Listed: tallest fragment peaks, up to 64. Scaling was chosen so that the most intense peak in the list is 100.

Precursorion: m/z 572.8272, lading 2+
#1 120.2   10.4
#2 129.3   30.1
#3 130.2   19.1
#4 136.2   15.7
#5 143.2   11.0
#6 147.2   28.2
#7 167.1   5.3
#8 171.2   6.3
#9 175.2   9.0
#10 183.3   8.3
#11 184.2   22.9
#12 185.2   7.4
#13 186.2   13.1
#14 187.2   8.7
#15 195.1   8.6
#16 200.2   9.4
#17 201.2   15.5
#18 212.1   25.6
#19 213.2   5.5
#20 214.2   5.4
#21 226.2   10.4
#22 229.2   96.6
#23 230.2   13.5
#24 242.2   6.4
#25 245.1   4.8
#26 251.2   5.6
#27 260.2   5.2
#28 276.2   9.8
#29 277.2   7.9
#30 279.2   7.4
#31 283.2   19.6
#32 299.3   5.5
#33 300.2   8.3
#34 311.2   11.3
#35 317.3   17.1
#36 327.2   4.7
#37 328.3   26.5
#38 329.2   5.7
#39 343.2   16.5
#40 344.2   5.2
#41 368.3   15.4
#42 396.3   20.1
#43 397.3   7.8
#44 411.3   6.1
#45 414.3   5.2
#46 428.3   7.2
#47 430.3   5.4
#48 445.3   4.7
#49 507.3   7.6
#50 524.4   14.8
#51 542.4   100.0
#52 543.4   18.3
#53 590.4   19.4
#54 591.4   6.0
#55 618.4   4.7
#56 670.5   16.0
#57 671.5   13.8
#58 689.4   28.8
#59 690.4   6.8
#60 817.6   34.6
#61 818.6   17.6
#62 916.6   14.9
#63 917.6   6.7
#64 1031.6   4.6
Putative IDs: {"NNVFKPQGIK": "almost certain"}
Modified residues: none | Theoretical neutral mass: 1143.6400 Da | Cleavages seen: 8 of 9 | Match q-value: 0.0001 | From protein: Odorant binding protein 14 precursor (Obp14, A0A8U0WQC3) | Order not shown by the fragments: none
Fragment assignments:
542.4  y(5)
229.2  b(2)
817.6  y(7)
129.3  y(1)-18
147.2  y(1)
328.3  b(3)
212.1  b(2)-17
543.4  y(5) isotope
818.6  y(7) isotope
317.3  y(3)
670.5  y(6)
201.2  a(2)
916.6  y(8)
524.4  y(5)-18
311.2  b(3)-17
120.2  imm. F
300.2  a(3)
428.3  y(4)-17
917.6  y(8) isotope
242.2  y(2)-18
299.3  y(3)-18
260.2  y(2)
445.3  y(4)

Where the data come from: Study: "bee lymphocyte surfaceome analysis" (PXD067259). This one is from Apis mellifera. Sample details: material: hemocytes; extract: cell-surface tryptic shaving peptides. Digestion enzyme: trypsin. MS/MS on Orbitrap Exploris 240, fragmentation by HCD. Fragment tolerance: 0.5 m/z.